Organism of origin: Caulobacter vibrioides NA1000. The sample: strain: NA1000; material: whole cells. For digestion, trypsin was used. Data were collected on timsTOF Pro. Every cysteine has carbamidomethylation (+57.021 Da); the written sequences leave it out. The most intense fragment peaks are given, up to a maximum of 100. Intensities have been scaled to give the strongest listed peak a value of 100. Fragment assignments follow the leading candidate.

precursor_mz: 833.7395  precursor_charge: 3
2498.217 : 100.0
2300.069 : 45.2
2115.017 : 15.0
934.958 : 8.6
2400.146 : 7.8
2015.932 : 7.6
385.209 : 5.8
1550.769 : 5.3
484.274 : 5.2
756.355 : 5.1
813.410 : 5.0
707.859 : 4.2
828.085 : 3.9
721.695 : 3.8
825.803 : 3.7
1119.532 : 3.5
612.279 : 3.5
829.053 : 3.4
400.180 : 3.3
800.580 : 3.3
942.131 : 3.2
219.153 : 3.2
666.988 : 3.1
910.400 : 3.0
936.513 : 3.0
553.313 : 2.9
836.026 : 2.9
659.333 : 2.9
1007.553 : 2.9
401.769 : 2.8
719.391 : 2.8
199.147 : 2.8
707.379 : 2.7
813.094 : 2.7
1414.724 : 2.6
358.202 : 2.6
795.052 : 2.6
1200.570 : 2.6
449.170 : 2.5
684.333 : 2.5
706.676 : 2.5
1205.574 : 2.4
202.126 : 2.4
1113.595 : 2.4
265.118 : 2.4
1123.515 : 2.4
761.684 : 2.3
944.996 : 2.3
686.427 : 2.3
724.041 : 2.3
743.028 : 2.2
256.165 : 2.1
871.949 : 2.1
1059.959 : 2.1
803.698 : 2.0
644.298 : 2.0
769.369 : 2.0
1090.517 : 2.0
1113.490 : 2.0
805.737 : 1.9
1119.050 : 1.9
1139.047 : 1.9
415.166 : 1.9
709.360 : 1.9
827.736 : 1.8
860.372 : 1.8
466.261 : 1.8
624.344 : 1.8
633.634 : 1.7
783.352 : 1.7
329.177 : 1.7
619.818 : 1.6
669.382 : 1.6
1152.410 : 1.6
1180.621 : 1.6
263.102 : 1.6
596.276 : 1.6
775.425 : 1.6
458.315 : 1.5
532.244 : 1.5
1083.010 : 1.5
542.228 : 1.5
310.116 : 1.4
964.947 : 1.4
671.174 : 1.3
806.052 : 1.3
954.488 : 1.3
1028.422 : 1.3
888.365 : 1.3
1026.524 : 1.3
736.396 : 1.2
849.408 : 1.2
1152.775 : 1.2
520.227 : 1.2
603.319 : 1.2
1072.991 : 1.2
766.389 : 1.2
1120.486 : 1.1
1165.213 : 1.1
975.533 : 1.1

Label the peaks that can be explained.
458.32 = y_4+, 736.40 = y_6+, 936.51 = y_8+, 1007.55 = y_9+, 1550.77 = y_14+, 849.41 = y_15++, 934.96 = y_17++, 2015.93 = y_18+, 2115.02 = y_19+, 2400.15 = y_22+, 1200.57 = y_22++, 199.15 = b_2+, 256.17 = b_3+, 385.21 = b_4+, 484.27 = b_5+, 466.26 = b_5-H2O+, 827.74 = p-H2O+++

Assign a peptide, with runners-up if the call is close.
VVGEVM[Oxidation]GNFHPHGDASIYDALVR (secure)

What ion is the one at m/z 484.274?
The ion at m/z 484.274 is b_5+, corresponding to the first 5 residues (VVGEV), charge 1+.